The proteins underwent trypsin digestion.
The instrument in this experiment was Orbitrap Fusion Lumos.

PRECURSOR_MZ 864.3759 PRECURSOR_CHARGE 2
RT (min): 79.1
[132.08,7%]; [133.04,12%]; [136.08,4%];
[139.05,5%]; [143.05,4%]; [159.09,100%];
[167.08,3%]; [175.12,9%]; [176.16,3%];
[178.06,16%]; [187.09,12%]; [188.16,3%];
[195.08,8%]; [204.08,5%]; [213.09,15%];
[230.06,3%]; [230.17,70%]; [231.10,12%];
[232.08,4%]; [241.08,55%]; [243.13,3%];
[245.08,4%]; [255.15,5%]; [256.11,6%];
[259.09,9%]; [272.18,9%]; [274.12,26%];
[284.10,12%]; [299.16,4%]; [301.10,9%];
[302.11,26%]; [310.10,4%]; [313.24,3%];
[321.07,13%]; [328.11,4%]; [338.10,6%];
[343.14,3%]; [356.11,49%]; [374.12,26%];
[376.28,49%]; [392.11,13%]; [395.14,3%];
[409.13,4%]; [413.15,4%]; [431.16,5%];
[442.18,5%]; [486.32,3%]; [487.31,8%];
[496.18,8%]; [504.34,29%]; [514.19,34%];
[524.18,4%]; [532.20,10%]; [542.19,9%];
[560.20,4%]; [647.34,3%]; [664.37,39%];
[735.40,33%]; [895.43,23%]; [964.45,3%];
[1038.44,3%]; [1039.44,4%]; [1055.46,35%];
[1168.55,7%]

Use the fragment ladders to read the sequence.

The precursor, m/z 864.3759 with charge state 2+, has neutral mass 1726.737 Da.

y ions read from the C-terminal end; the starting point is water plus a proton (19.018):
y1 376.28: +357.26 = K(+229.16)
y2 504.34: +128.06 = Q
y3 664.37: +160.03 = C(+57.02)
y4 735.40: +71.03 = A
y5 895.43: +160.03 = C(+57.02)
y6 1055.46: +160.03 = C(+57.02)
y7 1168.55: +113.09 = L/I
MH+ - last y ion: 559.19 = a gap (residues unknown)

b ions, from the N-terminus, starting at a proton (1.007):
b2 259.09: +258.08 = a mass that would fit E + E
b3 374.12: +115.03 = D
b4 560.20: +186.08 = W

These steps get as far as <gap 258.08>DWLC[Carbamidomethyl]C[Carbamidomethyl]AC[Carbamidomethyl]QK[TMT6plex], leaving the gaps open. Leu and Ile weigh the same, so both are written L.

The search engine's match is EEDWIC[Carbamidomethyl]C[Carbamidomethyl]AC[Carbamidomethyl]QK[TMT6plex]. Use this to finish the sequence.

- EE: calculated 258.085, observed 258.08
Whole peptide: calculated 1726.732 Da, measured 1726.737.

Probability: 0.99
Peak labels: Imm-C(cam) = 133.04, Imm-W = 159.09, internal-C[Carbamidomethyl]A-CO = 204.08, whole tag = 230.17, a2 = 231.10, internal-C[Carbamidomethyl]A = 232.08, b2-H2O = 241.08, internal-ED = 245.08, b2 = 259.09, internal-DW-CO = 274.12, internal-DW = 302.11, internal-C[Carbamidomethyl]C[Carbamidomethyl] = 321.07, b3-H2O = 356.11, b3 = 374.12, y1 = 376.28, internal-C[Carbamidomethyl]C[Carbamidomethyl]A = 392.11, internal-EDW-H2O = 413.15, internal-EDW = 431.16, y2-H2O = 486.32, y2-NH3 = 487.31, y2 = 504.34, a4 = 532.20, b4-H2O = 542.19, b4 = 560.20, y3-NH3 = 647.34, y3 = 664.37, y4 = 735.40, y5 = 895.43, y6-NH3 = 1038.44, y6-NH3 M+1 = 1039.44, y6 = 1055.46, y7 = 1168.55